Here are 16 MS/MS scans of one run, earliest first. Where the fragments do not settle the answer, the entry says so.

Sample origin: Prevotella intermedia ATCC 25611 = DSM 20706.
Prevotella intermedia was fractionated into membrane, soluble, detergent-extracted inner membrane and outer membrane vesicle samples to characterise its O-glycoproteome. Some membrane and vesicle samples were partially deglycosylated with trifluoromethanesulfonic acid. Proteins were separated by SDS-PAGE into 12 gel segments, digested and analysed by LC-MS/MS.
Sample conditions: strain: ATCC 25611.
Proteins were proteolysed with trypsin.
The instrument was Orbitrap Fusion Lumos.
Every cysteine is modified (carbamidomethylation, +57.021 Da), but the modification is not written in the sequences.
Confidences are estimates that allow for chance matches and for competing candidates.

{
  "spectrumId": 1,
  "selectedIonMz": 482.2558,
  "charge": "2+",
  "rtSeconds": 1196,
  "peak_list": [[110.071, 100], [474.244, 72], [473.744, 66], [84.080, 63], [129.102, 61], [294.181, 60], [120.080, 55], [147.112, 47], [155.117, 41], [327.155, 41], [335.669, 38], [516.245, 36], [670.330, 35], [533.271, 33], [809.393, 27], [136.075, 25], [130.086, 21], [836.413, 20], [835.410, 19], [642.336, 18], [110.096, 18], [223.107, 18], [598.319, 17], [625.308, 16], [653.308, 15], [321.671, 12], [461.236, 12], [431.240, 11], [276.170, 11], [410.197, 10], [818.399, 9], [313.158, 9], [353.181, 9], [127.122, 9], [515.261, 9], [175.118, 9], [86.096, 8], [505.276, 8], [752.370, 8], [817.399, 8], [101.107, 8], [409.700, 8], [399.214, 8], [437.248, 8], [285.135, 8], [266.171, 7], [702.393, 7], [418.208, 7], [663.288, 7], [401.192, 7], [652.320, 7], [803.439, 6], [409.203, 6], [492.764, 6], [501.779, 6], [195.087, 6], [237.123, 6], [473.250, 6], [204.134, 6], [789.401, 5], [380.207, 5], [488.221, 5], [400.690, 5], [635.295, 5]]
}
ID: (+26)-KGGTYHFK - 0.85; alternatively other - 0.15
Monoisotopic mass: 962.4974 Da
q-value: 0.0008
Peak labels:
m/z 84.080: Imm-K-NH3
m/z 101.107: Imm-K
m/z 110.071: Imm-H
m/z 120.080: Imm-F
m/z 127.122: a1
m/z 129.102: y1-H2O
m/z 130.086: y1-NH3
m/z 136.075: Imm-Y
m/z 147.112: y1
m/z 155.117: b1
m/z 276.170: y2-H2O
m/z 285.135: internal-HF
m/z 294.181: y2
m/z 327.155: b6-NH3++
m/z 335.669: b6++
m/z 353.181: b4-NH3
m/z 400.690: b7-NH3++
m/z 409.203: b7++
m/z 431.240: y3
m/z 473.250: prec-H2O++
m/z 473.744: prec-NH3++
m/z 474.244: prec-NH3++ M+1
m/z 505.276: a5
m/z 515.261: b5-H2O
m/z 516.245: b5-NH3
m/z 533.271: b5
m/z 642.336: a6
m/z 652.320: b6-H2O
m/z 653.308: b6-NH3
m/z 670.330: b6
m/z 752.370: y6
m/z 789.401: a7
m/z 809.393: y7
m/z 817.399: b7

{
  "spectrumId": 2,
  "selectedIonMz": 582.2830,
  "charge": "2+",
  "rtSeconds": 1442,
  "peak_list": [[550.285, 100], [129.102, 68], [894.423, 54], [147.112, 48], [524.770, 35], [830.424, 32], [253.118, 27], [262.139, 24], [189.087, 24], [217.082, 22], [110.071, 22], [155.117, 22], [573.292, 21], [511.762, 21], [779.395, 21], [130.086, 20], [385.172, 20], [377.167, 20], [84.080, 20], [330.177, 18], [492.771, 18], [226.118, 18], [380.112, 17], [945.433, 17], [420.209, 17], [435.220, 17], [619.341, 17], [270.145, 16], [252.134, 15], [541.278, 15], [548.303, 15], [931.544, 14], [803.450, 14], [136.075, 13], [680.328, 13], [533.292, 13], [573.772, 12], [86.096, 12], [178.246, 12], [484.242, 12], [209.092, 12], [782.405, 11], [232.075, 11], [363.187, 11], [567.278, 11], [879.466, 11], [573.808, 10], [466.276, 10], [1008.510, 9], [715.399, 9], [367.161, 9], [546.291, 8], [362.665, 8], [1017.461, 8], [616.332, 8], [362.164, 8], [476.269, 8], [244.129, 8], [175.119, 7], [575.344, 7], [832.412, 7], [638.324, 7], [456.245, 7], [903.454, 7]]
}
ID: (+26)-DKDVM(ox)LGTDK - 0.90
Monoisotopic mass: 1162.5540 Da
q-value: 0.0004
Peak labels:
m/z 84.080: Imm-K-NH3
m/z 86.096: Imm-L/I
m/z 129.102: y1-H2O
m/z 130.086: y1-NH3
m/z 147.112: y1
m/z 244.129: y2-H2O
m/z 252.134: b2-H2O
m/z 253.118: b2-NH3
m/z 262.139: y2
m/z 270.145: b2
m/z 363.187: y3
m/z 367.161: b3-H2O
m/z 385.172: b3
m/z 420.209: y4
m/z 456.245: a4
m/z 484.242: b4
m/z 511.762: y9++
m/z 533.292: y5
m/z 550.285: prec-CH4SO++
m/z 567.278: b5-CH4SO
m/z 573.772: prec-NH3++
m/z 616.332: y6-CH4SO
m/z 680.328: y6
m/z 715.399: y7-CH4SO
m/z 779.395: y7
m/z 830.424: y8-CH4SO
m/z 894.423: y8
m/z 1017.461: b9

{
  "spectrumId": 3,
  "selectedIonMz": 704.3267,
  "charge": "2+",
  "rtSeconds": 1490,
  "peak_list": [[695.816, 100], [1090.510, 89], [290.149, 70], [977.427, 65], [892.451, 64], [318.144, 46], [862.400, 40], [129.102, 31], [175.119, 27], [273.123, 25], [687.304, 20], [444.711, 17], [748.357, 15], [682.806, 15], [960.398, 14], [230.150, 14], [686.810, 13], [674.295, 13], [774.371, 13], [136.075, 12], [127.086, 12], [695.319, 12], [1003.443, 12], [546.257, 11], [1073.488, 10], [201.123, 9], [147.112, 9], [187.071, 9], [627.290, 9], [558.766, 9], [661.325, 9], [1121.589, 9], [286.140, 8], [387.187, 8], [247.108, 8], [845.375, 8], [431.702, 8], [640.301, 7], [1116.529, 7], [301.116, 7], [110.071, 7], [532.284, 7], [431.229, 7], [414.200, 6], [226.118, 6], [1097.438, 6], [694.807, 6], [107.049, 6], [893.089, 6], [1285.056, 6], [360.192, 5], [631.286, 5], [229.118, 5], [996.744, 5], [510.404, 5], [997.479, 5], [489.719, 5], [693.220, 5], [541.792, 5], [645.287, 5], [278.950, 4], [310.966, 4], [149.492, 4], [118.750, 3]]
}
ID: (+26)-QYLDNSENKDR - 0.85; alternatively other - 0.15
Monoisotopic mass: 1406.6426 Da
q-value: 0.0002
Peak labels:
m/z 127.086: a1
m/z 136.075: Imm-Y
m/z 175.119: y1
m/z 201.123: internal-LD-CO
m/z 229.118: internal-LD
m/z 290.149: y2
m/z 301.116: b2-NH3
m/z 318.144: b2
m/z 414.200: b3-NH3
m/z 431.229: b3
m/z 431.702: y7++
m/z 532.284: y4
m/z 546.257: b4
m/z 627.290: y10++
m/z 661.325: y5
m/z 695.319: prec-H2O++
m/z 695.816: prec-NH3++
m/z 748.357: y6
m/z 845.375: y7-NH3
m/z 862.400: y7
m/z 960.398: y8-NH3
m/z 977.427: y8
m/z 1073.488: y9-NH3
m/z 1090.510: y9

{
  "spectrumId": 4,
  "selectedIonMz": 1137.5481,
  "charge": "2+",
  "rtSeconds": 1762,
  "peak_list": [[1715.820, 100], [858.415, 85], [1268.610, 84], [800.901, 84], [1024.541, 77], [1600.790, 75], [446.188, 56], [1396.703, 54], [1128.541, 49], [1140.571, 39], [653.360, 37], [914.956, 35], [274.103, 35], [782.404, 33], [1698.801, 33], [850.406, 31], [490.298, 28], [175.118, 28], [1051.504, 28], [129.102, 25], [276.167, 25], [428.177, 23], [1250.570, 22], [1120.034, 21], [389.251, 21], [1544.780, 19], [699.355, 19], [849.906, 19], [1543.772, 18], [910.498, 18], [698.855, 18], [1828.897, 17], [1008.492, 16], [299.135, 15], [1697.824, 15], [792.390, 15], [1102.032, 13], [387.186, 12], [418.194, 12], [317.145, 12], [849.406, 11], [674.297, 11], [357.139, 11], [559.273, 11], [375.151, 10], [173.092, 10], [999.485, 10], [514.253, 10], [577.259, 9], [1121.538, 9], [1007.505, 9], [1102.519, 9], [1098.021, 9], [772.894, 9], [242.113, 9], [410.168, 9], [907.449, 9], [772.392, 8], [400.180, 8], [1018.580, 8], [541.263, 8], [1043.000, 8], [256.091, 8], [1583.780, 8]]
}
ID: ATSGEISGYNENNKE(me)YKISR - 0.15; alternatively ATSGEISGYNE(me)NNKEYKISR - 0.15; alternatively other - 0.70
The doubt is over which residue is modified.
Peak labels, assuming the first:
m/z 173.092: b2
m/z 175.118: y1
m/z 242.113: b3-H2O
m/z 256.091: internal-SGE-H2O
m/z 274.103: internal-SGE
m/z 299.135: b4-H2O
m/z 317.145: b4
m/z 375.151: internal-TSGE
m/z 387.186: internal-SGEI
m/z 418.194: a5
m/z 428.177: b5-H2O
m/z 446.188: b5
m/z 541.263: b6-H2O
m/z 559.273: b6
m/z 849.406: y14-H2O++
m/z 849.906: y14-NH3++
m/z 850.406: y14-NH3++ M+1
m/z 858.415: y14++
m/z 914.956: y15++
m/z 999.485: y17-NH3++
m/z 1043.000: y18-NH3++
m/z 1051.504: y18++
m/z 1102.032: y19++
m/z 1128.541: prec-H2O++
m/z 1697.824: y14-H2O
m/z 1698.801: y14-NH3
m/z 1715.820: y14
m/z 1828.897: y15

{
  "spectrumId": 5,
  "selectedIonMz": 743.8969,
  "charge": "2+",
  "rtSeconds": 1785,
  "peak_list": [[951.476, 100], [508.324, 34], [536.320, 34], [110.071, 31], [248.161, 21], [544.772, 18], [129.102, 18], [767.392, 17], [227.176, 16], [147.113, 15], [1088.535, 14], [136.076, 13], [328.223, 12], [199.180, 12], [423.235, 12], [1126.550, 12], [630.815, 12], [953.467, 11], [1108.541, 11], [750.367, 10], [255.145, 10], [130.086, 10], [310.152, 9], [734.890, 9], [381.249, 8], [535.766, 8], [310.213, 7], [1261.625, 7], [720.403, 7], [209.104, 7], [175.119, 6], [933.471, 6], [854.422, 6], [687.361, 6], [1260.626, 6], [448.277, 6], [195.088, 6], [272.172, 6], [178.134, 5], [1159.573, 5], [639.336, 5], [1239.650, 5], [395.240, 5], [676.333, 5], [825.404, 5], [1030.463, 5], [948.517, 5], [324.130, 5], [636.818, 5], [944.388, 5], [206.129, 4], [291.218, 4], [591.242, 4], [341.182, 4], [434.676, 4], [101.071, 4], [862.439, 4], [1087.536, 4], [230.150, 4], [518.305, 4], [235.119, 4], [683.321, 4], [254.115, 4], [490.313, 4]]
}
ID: LLTAHPSS(-h2o)SYSLTK - 0.40; alternatively LLTAHPSSS(-h2o)YSLTK - 0.40; alternatively other - 0.20
The doubt is over which residue is modified.
Peak labels, assuming the first:
m/z 110.071: Imm-H
m/z 129.102: y1-H2O
m/z 130.086: y1-NH3
m/z 136.076: Imm-Y
m/z 147.113: y1
m/z 199.180: a2
m/z 209.104: internal-AH
m/z 227.176: b2
m/z 230.150: y2-H2O
m/z 235.119: internal-HP
m/z 248.161: y2
m/z 254.115: internal-PSS(-h2o)
m/z 310.152: internal-TAH
m/z 310.213: b3-H2O
m/z 328.223: b3
m/z 381.249: b4-H2O
m/z 423.235: internal-LTAH
m/z 448.277: y4
m/z 508.324: a5
m/z 518.305: b5-H2O
m/z 535.766: y10-H2O++
m/z 536.320: b5
m/z 544.772: y10++
m/z 591.242: internal-PSS(-h2o)SYS
m/z 630.815: y12++
m/z 687.361: y13++
m/z 720.403: b7
m/z 734.890: prec-H2O++
m/z 750.367: y7-NH3
m/z 767.392: y7
m/z 854.422: y8
m/z 933.471: y9-H2O
m/z 951.476: y9
m/z 1088.535: y10
m/z 1108.541: b11-H2O
m/z 1126.550: b11
m/z 1159.573: y11
m/z 1239.650: b12
m/z 1260.626: y12
m/z 1261.625: y12 M+1

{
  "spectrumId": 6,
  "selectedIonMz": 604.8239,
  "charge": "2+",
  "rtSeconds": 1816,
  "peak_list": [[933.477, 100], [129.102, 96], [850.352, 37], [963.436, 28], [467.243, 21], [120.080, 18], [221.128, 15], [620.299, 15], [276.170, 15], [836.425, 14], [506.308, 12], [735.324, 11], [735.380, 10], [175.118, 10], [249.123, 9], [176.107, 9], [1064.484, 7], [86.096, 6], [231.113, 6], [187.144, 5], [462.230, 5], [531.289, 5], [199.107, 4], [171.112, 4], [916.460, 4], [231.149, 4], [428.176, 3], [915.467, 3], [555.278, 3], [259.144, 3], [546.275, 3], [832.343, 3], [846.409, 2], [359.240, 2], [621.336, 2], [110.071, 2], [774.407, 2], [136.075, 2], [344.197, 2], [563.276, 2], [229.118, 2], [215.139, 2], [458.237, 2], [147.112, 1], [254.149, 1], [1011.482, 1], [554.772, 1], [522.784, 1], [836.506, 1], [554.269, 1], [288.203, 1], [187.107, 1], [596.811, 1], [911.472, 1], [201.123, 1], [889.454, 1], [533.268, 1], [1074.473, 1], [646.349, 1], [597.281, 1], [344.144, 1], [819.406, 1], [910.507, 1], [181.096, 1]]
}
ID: FKPTNDFALR - 0.99
Monoisotopic mass: 1207.6350 Da
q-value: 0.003
Protein: Hemin receptor (CTM53_00270, A0AAJ3VD80)
Peak labels:
m/z 86.096: Imm-L/I
m/z 120.080: Imm-F
m/z 171.112: internal-PT-CO
m/z 175.118: y1
m/z 181.096: internal-PT-H2O
m/z 199.107: internal-PT
m/z 259.144: b2-NH3
m/z 276.170: b2
m/z 288.203: y2
m/z 359.240: y3
m/z 428.176: internal-PTND
m/z 458.237: y8-H2O++
m/z 467.243: y8++
m/z 506.308: y4
m/z 531.289: y9++
m/z 621.336: y5
m/z 735.380: y6
m/z 819.406: y7-NH3
m/z 836.425: y7
m/z 915.467: y8-H2O
m/z 933.477: y8

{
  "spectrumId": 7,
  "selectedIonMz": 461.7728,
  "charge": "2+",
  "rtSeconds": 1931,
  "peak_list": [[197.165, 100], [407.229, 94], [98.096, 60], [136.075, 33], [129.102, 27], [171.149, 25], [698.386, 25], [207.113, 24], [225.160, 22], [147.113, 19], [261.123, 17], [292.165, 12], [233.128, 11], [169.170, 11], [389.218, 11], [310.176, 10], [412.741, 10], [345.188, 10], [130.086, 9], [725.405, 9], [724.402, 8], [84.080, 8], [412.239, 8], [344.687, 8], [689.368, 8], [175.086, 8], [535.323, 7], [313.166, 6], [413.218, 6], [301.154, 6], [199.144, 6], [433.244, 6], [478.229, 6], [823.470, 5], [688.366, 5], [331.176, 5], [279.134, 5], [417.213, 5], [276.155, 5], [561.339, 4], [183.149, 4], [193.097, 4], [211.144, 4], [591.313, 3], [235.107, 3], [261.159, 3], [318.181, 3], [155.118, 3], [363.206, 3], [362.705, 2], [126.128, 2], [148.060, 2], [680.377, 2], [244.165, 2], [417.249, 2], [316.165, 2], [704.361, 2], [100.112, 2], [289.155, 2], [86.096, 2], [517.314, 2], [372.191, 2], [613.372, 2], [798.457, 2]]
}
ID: unidentified

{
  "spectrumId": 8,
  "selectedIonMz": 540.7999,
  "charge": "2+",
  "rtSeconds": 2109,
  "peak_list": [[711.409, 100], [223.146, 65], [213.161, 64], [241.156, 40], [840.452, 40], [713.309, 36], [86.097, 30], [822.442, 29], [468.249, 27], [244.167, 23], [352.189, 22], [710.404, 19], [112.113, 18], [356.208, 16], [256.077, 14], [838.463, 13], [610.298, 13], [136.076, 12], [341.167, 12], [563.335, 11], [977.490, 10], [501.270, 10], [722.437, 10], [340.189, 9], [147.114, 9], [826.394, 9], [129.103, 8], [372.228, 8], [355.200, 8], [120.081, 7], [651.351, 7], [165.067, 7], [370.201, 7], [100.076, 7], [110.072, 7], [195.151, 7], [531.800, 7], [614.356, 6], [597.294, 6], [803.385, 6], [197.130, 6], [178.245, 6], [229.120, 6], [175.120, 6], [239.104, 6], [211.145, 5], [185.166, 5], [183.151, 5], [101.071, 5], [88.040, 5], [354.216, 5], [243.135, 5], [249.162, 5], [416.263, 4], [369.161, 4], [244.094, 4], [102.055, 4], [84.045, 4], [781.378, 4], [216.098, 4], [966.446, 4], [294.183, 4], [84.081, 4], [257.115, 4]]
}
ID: (+26)-ITEPLEQPK - 0.70; alternatively other - 0.30
Peak labels:
m/z 84.045: Imm-E-H2O
m/z 84.081: Imm-K-NH3
m/z 86.097: Imm-L/I
m/z 101.071: Imm-Q
m/z 102.055: Imm-E
m/z 112.113: a1
m/z 129.103: y1-H2O
m/z 147.114: y1
m/z 183.151: internal-PL-CO
m/z 211.145: internal-PL
m/z 213.161: a2
m/z 223.146: b2-H2O
m/z 241.156: b2
m/z 243.135: internal-LE
m/z 244.167: y2
m/z 340.189: internal-EPL
m/z 352.189: b3-H2O
m/z 354.216: y3-H2O
m/z 355.200: y3-NH3
m/z 356.208: y6++
m/z 370.201: b3
m/z 372.228: y3
m/z 468.249: internal-PLEQ
m/z 501.270: y4
m/z 531.800: prec-H2O++
m/z 614.356: y5
m/z 711.409: y6
m/z 822.442: y7-H2O
m/z 840.452: y7

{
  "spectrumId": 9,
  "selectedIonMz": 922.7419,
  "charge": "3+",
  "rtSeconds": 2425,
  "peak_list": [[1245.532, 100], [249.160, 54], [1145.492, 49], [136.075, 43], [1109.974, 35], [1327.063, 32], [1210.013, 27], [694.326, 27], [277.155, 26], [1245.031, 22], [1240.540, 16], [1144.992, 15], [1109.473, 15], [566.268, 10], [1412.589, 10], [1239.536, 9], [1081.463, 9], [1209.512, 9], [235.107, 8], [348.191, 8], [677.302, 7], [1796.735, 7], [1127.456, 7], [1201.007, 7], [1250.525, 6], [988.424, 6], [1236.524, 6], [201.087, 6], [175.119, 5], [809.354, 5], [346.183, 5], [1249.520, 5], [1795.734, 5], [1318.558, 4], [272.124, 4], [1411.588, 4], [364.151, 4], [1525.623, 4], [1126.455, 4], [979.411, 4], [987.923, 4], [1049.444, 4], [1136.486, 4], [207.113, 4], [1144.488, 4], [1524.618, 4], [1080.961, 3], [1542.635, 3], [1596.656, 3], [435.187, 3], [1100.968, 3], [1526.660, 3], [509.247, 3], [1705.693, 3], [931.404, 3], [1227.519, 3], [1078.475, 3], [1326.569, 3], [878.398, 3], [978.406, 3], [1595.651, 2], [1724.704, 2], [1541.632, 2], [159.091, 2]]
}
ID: unidentified

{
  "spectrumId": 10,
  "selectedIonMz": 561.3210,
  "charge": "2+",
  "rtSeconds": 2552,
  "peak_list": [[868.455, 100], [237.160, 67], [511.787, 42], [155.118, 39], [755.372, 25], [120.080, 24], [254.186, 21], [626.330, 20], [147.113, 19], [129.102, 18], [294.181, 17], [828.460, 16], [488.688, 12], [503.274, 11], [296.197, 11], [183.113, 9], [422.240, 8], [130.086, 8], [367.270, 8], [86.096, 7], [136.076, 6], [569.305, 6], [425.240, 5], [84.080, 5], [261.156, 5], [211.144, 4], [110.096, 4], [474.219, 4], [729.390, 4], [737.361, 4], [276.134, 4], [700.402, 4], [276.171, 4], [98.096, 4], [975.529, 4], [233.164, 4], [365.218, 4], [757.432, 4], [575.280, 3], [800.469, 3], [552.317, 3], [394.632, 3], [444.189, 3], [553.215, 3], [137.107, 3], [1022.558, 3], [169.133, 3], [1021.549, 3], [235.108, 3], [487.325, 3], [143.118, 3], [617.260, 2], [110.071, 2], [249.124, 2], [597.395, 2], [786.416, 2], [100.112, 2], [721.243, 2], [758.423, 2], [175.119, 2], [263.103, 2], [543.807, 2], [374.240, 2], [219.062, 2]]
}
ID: none found

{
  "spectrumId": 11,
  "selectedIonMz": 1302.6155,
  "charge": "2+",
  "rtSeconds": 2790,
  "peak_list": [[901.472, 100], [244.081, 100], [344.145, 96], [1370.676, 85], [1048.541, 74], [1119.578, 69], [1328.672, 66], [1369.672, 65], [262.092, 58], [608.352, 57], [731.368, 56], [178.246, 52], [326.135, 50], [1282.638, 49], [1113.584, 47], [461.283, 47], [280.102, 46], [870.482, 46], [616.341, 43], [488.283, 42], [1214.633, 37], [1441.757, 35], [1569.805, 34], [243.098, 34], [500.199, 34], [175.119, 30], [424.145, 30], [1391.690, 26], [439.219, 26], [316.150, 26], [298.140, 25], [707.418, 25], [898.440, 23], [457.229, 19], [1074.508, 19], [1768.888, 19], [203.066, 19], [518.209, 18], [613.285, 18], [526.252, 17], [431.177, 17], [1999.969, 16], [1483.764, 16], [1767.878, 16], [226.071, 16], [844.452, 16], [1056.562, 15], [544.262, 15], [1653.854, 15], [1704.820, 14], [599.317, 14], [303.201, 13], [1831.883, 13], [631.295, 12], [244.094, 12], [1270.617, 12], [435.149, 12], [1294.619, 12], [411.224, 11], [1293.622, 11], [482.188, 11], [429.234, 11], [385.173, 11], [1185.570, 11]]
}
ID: (+26)-SETISTQDM(ox)QLNTGWYVFGTKR - 0.85; alternatively other - 0.15
Monoisotopic mass: 2603.2326 Da
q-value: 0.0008
Peak labels:
m/z 175.119: y1
m/z 243.098: b2
m/z 316.150: a3
m/z 326.135: b3-H2O
m/z 344.145: b3
m/z 429.234: a4
m/z 439.219: b4-H2O
m/z 457.229: b4
m/z 461.283: y4
m/z 526.252: b5-H2O
m/z 544.262: b5
m/z 608.352: y5
m/z 707.418: y6
m/z 870.482: y7
m/z 1056.562: y8
m/z 1074.508: y18++
m/z 1113.584: y9
m/z 1214.633: y10
m/z 1270.617: prec-CH4SO++
m/z 1293.622: prec-H2O++
m/z 1328.672: y11
m/z 1441.757: y12
m/z 1569.805: y13
m/z 1767.878: y15-CH4SO
m/z 1768.888: y15-CH4SO M+1
m/z 1831.883: y15

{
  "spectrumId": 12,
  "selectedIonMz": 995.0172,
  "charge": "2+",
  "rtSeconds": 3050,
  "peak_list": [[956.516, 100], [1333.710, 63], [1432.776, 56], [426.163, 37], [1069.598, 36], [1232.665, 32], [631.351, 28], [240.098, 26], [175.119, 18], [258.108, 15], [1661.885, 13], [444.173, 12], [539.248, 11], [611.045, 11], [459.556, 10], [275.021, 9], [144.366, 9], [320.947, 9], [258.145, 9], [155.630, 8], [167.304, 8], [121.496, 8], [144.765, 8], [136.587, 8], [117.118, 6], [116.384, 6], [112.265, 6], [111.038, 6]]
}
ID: EQADIVTYLPIDTVANAR - 0.99
Monoisotopic mass: 1988.0215 Da
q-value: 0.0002
Peak labels:
m/z 175.119: y1
m/z 240.098: b2-H2O
m/z 258.108: b2
m/z 426.163: b4-H2O
m/z 444.173: b4
m/z 539.248: b5-H2O
m/z 631.351: y6
m/z 956.516: y9
m/z 1069.598: y10
m/z 1232.665: y11
m/z 1333.710: y12
m/z 1432.776: y13

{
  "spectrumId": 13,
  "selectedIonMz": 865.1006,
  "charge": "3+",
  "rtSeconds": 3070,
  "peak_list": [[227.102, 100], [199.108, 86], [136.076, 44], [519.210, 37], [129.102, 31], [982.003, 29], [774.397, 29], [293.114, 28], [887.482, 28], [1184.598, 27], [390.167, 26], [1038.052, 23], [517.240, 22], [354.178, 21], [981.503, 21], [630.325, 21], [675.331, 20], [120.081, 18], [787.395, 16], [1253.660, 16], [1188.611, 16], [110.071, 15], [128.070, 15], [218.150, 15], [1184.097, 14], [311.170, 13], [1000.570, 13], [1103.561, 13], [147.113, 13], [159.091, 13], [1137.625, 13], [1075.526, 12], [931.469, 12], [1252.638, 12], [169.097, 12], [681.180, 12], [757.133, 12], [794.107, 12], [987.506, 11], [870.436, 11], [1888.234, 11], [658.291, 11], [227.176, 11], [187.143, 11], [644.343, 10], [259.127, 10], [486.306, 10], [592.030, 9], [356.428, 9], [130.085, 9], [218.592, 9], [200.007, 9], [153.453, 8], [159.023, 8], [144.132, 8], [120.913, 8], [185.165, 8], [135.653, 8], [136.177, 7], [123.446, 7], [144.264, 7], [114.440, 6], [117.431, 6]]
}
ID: (+26)-AEYELTFADKFDHIIVNDDLAK - 0.85; alternatively other - 0.15
Monoisotopic mass: 2592.2748 Da
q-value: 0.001
Protein: Guanylate kinase (gmk, A0A2M8TNA7)
Peak labels:
m/z 110.071: Imm-H
m/z 120.081: Imm-F
m/z 129.102: y1-H2O
m/z 130.085: y1-NH3
m/z 136.076: Imm-Y
m/z 147.113: y1
m/z 199.108: a2
m/z 218.150: y2
m/z 227.102: b2
m/z 227.176: internal-II
m/z 293.114: internal-EY
m/z 390.167: b3
m/z 519.210: b4
m/z 675.331: y6
m/z 774.397: y7
m/z 887.482: y8
m/z 981.503: y17++
m/z 982.003: y17++ M+1
m/z 1000.570: y9
m/z 1038.052: y18++
m/z 1137.625: y10
m/z 1184.097: y20++
m/z 1184.598: y20++ M+1

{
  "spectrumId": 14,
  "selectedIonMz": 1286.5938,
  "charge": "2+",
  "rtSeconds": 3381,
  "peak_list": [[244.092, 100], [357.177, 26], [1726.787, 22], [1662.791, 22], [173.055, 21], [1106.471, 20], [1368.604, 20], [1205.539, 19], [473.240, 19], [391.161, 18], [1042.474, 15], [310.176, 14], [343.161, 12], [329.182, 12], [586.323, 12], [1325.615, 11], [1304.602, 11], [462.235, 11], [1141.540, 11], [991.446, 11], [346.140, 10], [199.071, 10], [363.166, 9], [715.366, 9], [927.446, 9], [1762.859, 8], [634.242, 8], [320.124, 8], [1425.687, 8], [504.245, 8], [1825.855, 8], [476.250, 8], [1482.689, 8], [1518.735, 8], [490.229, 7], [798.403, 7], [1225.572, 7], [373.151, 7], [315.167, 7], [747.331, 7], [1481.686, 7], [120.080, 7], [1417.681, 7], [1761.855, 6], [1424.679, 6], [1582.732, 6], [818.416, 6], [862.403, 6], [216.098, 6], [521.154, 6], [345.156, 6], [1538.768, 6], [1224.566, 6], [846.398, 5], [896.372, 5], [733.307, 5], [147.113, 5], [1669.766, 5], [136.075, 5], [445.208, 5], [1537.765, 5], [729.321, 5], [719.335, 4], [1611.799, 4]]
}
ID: DGAIFN(deam)GAVGSTLYVDEM(ox)ELYYK - 0.95
Monoisotopic mass: 2571.1727 Da
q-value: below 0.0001
Peak labels:
m/z 120.080: Imm-F
m/z 136.075: Imm-Y
m/z 147.113: y1
m/z 173.055: b2
m/z 216.098: a3
m/z 244.092: b3
m/z 310.176: y2
m/z 315.167: internal-AVGS
m/z 320.124: internal-FN(deam)G
m/z 329.182: a4
m/z 343.161: internal-N(deam)GAV
m/z 357.177: b4
m/z 391.161: internal-FN(deam)GA
m/z 473.240: y3
m/z 476.250: a5
m/z 504.245: b5
m/z 521.154: internal-DEM(ox)E
m/z 586.323: y4
m/z 715.366: y5
m/z 719.335: a8
m/z 729.321: b8-H2O
m/z 747.331: b8
m/z 798.403: y6-CH4SO
m/z 846.398: b9
m/z 862.403: y6
m/z 927.446: y7-CH4SO
m/z 991.446: y7
m/z 1042.474: y8-CH4SO
m/z 1106.471: y8
m/z 1141.540: y9-CH4SO
m/z 1205.539: y9
m/z 1304.602: y10-CH4SO
m/z 1368.604: y10
m/z 1417.681: y11-CH4SO
m/z 1481.686: y11
m/z 1482.689: y11 M+1
m/z 1518.735: y12-CH4SO
m/z 1582.732: y12
m/z 1662.791: y14-CH4SO
m/z 1669.766: y13
m/z 1726.787: y14
m/z 1761.855: y15-CH4SO
m/z 1762.859: y15-CH4SO M+1
m/z 1825.855: y15

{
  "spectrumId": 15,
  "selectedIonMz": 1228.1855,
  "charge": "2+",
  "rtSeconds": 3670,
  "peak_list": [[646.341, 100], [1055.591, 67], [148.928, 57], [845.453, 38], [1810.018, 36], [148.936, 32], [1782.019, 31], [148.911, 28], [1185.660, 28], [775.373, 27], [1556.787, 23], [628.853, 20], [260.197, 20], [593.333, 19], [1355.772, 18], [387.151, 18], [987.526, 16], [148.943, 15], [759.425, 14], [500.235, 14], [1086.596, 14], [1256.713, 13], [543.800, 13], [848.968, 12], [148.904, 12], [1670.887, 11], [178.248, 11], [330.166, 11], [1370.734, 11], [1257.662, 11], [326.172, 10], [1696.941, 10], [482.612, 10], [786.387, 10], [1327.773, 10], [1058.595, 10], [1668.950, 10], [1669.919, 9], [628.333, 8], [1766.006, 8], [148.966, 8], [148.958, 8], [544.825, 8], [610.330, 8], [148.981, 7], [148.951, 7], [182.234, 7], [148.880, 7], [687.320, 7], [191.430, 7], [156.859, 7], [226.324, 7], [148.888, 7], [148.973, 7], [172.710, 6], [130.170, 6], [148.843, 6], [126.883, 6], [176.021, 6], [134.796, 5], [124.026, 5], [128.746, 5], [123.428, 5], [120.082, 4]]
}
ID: unidentified

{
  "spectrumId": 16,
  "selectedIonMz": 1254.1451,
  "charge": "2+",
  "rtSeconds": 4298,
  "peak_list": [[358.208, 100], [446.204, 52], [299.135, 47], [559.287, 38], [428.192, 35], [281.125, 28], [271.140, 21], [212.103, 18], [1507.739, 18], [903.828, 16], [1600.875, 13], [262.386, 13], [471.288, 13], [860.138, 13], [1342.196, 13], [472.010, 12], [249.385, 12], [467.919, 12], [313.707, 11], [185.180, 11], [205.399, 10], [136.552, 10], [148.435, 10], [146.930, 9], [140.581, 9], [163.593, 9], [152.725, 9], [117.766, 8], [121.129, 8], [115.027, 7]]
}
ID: (+26)-NGTFLLNTIFEGEELANFIPNK - 0.40; alternatively other - 0.60
Peak labels:
m/z 212.103: internal-PN
m/z 271.140: a3
m/z 281.125: b3-H2O
m/z 299.135: b3
m/z 358.208: y3
m/z 428.192: b4-H2O
m/z 446.204: b4
m/z 471.288: y4
m/z 559.287: b5
m/z 1507.739: y13